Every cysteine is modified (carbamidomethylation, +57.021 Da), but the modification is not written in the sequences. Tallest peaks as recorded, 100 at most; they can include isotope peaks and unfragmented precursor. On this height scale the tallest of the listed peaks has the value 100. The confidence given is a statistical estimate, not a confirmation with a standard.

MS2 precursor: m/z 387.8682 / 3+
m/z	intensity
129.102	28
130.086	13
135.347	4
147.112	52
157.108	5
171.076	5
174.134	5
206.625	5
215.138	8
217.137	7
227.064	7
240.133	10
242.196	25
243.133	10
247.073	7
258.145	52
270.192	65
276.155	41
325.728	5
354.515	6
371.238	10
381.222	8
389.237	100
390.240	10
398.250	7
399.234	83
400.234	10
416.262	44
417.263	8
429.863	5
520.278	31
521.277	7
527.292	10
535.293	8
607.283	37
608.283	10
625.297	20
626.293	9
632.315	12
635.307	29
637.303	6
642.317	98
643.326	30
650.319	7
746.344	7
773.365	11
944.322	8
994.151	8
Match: RIEQDMLEK
ID confidence: confident
PTMs: none
Calculated mass: 1160.5860 Da
Mass error: -2.7 ppm
Explained intensity: 63%
Source protein: Nexilin (NEXN, Q0ZGT2)
Residues: 128-136
Protein's organism: Homo sapiens
Order taken from the database: R1-I2
What each peak is: y1-H2O (129.102), y1-NH3 (130.086), y1 (147.112), int(IE-CO) (215.138), a2 (242.196), int(IE) (243.133), int(DM) (247.073), y2-H2O (258.145), b2 (270.192), y2 (276.155), a3 (371.238), b3-H2O (381.222), b3 (399.234), b3 isotope (400.234), y4 (520.278), y4 isotope (521.277), b4 (527.292), b5-NH3 (625.297), y5 (635.307), b5 (642.317), y6-NH3 (746.344), b6 (773.365)

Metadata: The sample comes from Homo sapiens. The peptides come from proteins digested with trypsin. The data were collected using HCD fragmentation.